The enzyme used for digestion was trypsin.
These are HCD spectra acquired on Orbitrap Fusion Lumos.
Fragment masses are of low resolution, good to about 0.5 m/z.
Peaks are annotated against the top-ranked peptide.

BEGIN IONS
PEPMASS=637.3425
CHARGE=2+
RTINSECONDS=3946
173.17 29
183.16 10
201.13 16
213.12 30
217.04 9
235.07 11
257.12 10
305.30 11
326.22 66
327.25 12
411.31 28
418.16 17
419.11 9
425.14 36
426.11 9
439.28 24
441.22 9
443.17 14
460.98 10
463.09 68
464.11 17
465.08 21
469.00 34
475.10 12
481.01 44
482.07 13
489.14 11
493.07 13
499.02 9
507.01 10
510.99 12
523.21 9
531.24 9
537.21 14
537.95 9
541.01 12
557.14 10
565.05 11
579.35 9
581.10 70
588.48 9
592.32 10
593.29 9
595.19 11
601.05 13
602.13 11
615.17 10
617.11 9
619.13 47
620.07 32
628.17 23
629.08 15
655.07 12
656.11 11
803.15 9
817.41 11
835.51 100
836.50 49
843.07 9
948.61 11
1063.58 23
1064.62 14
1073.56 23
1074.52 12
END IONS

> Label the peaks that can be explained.
a2 183.16
y3 305.30
b3 326.22
a4 411.31
b4 439.28
y9^2 475.10
y11^2 581.10
y8 835.51
y8+i 836.50
y9 948.61
y10 1063.58
y10+i 1064.62

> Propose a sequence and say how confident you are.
{"LPDLPGNYVTKG": "99%"}

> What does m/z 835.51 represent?
The peak at m/z 835.51 is the ion y8, which here means the last 8 residues (PGNYVTKG), charge 1+.

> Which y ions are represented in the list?
y3, y8, y9, y10 and y11.

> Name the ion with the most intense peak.
The ion y8 accounts for m/z 835.51: the last 8 residues (PGNYVTKG), charge 1+.

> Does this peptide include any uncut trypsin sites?
It contains 1, located after K11.